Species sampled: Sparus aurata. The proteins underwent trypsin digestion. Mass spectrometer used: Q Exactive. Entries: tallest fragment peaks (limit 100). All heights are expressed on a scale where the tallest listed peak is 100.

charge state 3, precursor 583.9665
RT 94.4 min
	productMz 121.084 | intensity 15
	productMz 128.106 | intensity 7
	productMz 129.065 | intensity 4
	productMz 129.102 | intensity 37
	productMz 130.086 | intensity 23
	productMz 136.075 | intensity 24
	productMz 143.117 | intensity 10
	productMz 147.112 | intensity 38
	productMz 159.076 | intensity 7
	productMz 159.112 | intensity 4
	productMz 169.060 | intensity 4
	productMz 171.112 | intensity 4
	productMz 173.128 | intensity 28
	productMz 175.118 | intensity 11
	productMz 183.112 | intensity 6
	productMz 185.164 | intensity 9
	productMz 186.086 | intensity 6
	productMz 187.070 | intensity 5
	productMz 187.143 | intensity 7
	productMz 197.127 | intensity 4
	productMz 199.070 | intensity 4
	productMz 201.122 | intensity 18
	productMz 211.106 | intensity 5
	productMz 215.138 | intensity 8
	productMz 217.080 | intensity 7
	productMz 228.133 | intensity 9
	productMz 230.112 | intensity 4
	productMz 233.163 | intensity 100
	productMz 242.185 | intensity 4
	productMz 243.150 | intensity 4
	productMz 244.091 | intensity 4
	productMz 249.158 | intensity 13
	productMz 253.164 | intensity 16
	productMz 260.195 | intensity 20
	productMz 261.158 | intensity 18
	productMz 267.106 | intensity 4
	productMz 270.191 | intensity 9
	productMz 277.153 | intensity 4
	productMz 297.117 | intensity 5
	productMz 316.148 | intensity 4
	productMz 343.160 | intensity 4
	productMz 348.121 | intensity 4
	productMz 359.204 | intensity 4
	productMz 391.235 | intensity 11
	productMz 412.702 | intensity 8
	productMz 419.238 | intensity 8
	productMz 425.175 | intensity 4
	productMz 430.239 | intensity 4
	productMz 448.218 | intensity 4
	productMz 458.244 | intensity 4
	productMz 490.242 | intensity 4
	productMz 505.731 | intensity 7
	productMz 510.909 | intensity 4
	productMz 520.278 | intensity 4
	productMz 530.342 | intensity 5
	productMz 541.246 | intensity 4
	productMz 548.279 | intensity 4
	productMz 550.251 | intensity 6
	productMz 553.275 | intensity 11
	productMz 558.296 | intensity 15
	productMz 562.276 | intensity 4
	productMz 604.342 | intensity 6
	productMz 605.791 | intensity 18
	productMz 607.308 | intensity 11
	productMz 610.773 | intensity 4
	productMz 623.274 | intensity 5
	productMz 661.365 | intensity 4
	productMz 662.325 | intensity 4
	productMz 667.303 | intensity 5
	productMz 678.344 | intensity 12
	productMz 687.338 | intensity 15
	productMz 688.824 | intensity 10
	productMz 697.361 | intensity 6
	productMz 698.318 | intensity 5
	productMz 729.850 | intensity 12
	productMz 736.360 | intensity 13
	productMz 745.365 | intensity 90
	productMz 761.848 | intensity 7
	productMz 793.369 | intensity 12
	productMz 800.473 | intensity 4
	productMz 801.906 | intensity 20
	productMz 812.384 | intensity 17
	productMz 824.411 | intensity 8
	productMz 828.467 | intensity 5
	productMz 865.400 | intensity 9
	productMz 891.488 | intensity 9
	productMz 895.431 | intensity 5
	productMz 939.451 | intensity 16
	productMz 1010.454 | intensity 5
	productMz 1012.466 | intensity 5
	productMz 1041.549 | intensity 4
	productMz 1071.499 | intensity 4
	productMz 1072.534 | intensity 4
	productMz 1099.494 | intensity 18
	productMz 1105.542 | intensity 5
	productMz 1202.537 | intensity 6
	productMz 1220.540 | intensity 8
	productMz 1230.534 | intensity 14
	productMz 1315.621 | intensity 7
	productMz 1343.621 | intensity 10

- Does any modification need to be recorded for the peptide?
  None.

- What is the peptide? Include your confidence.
  1. FILRPGGSEDASEMLK (almost certain, 99%)

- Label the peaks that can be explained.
  y1 at 147.112; y2 at 260.195; y3 at 391.235; y4 at 520.278; y5 at 607.308; y6 at 678.344; y7 at 793.369; y12 at 1220.540; y12²⁺ at 610.773; y13²⁺ at 688.824; y14²⁺ at 745.365; y15²⁺ at 801.906; b2 at 261.158; b4 at 530.342; b8 at 828.467; b10 at 1072.534; y1-H2O at 129.102; y1-NH3 at 130.086; y2-H2O at 242.185; y12-H2O at 1202.537; y14-H2O²⁺ at 736.360; b2-H2O at 243.150; a2 at 233.163; a8 at 800.473; internal SEM at 348.121

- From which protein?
  Thimet oligopeptidase (THOP1, A0A671VJU2), residues 674 to 689.

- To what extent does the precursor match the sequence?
  With a calculated m/z of 583.9662, the error comes to +0.5 ppm.

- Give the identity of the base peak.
  mz=233.163; ion=a2; description=the first 2 residues (FI), charge 1+, minus CO